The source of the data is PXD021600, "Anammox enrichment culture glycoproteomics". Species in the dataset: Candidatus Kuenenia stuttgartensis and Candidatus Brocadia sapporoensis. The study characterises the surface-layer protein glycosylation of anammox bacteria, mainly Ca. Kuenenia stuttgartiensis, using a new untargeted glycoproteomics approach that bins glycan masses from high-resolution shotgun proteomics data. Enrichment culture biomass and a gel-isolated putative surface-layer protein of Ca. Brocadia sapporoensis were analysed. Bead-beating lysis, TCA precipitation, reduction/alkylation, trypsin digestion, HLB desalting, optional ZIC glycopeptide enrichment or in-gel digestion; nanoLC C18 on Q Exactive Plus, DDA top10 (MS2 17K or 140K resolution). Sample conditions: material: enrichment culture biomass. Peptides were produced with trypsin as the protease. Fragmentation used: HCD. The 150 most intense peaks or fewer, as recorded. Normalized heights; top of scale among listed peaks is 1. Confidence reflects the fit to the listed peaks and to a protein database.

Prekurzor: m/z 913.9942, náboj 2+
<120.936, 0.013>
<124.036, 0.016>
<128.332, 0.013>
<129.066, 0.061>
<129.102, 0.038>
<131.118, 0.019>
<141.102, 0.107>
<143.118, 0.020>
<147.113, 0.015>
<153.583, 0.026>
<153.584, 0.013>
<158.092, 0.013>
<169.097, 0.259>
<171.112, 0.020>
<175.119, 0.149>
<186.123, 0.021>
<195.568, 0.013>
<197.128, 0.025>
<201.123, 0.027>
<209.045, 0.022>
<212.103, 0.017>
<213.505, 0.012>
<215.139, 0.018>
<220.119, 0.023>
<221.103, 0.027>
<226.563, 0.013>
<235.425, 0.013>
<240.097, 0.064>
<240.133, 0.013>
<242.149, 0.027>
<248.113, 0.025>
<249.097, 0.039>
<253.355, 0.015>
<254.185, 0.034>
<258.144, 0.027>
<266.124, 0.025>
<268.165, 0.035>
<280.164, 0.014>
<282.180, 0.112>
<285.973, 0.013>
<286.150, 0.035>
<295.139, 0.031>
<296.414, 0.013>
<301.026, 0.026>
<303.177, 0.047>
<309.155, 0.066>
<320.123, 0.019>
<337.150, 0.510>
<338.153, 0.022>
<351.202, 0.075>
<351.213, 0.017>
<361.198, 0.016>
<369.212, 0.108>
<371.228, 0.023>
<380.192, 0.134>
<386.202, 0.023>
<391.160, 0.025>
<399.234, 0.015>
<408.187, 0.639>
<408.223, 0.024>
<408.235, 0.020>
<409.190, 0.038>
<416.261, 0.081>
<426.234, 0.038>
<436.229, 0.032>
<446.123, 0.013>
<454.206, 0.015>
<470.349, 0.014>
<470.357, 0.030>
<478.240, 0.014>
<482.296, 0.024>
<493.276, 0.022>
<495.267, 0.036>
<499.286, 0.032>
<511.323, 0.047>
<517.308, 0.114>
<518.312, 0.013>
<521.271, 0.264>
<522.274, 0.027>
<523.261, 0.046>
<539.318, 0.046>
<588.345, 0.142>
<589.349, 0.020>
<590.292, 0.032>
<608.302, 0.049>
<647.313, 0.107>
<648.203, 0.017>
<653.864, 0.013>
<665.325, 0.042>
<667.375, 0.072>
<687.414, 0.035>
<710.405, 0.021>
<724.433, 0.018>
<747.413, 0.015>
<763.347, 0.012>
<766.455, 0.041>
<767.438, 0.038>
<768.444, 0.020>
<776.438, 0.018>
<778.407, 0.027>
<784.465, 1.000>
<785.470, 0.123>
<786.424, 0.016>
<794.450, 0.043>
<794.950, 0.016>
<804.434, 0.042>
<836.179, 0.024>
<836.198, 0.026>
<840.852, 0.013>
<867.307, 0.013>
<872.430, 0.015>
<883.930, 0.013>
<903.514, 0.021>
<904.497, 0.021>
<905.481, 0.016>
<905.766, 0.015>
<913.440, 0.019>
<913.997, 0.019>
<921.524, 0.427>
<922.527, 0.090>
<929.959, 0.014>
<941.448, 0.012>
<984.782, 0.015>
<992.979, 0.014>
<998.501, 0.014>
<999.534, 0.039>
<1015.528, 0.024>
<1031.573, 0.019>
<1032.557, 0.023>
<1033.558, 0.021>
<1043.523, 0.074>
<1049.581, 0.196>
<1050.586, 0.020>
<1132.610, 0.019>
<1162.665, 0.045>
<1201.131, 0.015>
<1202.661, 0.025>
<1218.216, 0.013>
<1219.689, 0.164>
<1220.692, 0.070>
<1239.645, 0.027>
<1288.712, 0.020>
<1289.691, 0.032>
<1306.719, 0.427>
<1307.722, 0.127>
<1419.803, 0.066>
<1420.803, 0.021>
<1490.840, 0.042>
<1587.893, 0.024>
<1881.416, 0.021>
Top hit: [-17.0265]-QQPALSGLQHPVATLQR
Est. probability: 99%
Modified residues: cyclisation to pyroglutamate on the N-terminus
Precursor error: -3.3 ppm
Explained intensity: 83%
Backbone bonds with an ion: 15 of 16
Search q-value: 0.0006
Taxon: Kuenenia stuttgartiensis
Order not shown by the fragments: Q1-Q2
Ion assignments:
141.102 → int(PA-CO)
143.118 → int(GL-CO)
158.092 → y1-NH3
169.097 → int(PA)
171.112 → int(GL)
175.119 → y1
197.128 → int(PV)
201.123 → int(LS)
212.103 → a2
215.139 → int(TL)
240.097 → b2
240.133 → int(LSG-H2O)
242.149 → int(LQ)
258.144 → int(LSG)
266.124 → int(QH)
268.165 → int(PVA)
282.180 → int(PAL)
286.150 → y2-NH3
303.177 → y2
309.155 → a3
320.123 → b3-NH3
337.150 → b3
338.153 → b3 13C
369.212 → int(PALS)
371.228 → int(LSGL)
380.192 → a4
386.202 → int(SGLQ)
391.160 → b4-NH3
399.234 → y3-NH3
408.187 → b4
409.190 → b4 13C
416.261 → y3
426.234 → int(PALSG)
436.229 → int(GLQH)
482.296 → int(PVATL)
493.276 → a5
517.308 → y4
518.312 → y4 13C
521.271 → b5
522.274 → b5 13C
539.318 → int(PALSGL)
588.345 → y5
589.349 → y5 13C
590.292 → b6-H2O
608.302 → b6
647.313 → b7-H2O
653.864 → y12^2
665.325 → b7
687.414 → y6
710.405 → y13^2
766.455 → y7-H2O
767.438 → y7-NH3
768.444 → y7-NH3 13C
778.407 → b8
784.465 → y7
785.470 → y7 13C
794.450 → y15^2
794.950 → y15^2 13C
903.514 → y8-H2O
904.497 → y8-NH3
905.481 → p-NH3^2
913.997 → p^2
921.524 → y8
922.527 → y8 13C
1015.528 → a10
1031.573 → y9-H2O
1032.557 → y9-NH3
1033.558 → y9-NH3 13C
1043.523 → b10
1049.581 → y9
1050.586 → y9 13C
1162.665 → y10
1202.661 → y11-NH3
1219.689 → y11
1220.692 → y11 13C
1239.645 → b12
1288.712 → y12-H2O
1289.691 → y12-NH3
1306.719 → y12
1307.722 → y12 13C
1419.803 → y13
1420.803 → y13 13C
1490.840 → y14
1587.893 → y15